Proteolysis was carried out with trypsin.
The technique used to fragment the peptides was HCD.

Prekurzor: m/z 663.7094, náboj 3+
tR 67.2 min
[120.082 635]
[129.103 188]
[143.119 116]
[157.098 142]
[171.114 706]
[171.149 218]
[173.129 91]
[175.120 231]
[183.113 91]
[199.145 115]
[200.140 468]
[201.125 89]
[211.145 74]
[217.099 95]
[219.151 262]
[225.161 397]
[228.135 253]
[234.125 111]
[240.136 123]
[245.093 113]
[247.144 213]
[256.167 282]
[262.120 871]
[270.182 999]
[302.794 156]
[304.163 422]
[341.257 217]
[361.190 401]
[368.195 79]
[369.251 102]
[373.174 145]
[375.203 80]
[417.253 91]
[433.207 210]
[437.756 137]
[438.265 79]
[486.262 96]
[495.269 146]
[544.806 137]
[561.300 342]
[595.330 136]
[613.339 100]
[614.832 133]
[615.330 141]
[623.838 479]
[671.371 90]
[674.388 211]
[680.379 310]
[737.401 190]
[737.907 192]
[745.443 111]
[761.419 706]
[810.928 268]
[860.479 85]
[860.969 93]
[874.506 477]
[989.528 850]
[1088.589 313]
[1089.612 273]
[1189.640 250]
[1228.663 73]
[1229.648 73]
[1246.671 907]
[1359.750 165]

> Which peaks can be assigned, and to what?
y1+ +R at 175.120, y2+ +E at 304.163, y3+ +E at 433.207, y4+ +K at 561.300, y5+ +I at 674.388, y6+ +S at 761.419, y7+ +I at 874.506, y7++ at 437.756, y8+ +D at 989.528, y8++ at 495.269, y9+ +V at 1088.589, y9++ at 544.806, y10+ +T at 1189.640, y10++ at 595.330, y11+ +G at 1246.671, y11++ at 623.838, y12+ +I at 1359.750, y12++ at 680.379, y13++ +N at 737.401, y14++ +F at 810.928, y15++ +V at 860.479, b2+ +IG at 171.114, b3+ +V at 270.182, b4+ +V at 369.251, y8-H2O++ at 486.262, y11-H2O+ at 1228.663, y11-NH3+ at 1229.648, y11-H2O++ at 614.832, y11-NH3++ at 615.330, y12-H2O++ at 671.371, b6-NH3+ at 613.339, a2+ at 143.119, a4+ at 341.257, int(GV-CO) at 129.103, int(GV) at 157.098, int(VV-CO) at 171.149, int(TV-CO) at 173.129, int(TV-H2O) at 183.113, int(VV) at 199.145, int(NI-CO) at 200.140, int(TV) at 201.125, int(VF-CO) at 219.151, int(NI) at 228.135, int(FN-CO) at 234.125, int(VF) at 247.144, int(GVV) at 256.167, int(FN) at 262.120, int(VFN) at 361.190, int(GTVD) at 373.174, int(FNI) at 375.203, immonium F at 120.082, y13++ 13C at 737.907

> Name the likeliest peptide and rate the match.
{"IGVVFNIGTVDISIKEER": 0.99}

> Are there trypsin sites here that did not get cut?
1 missed: after K15.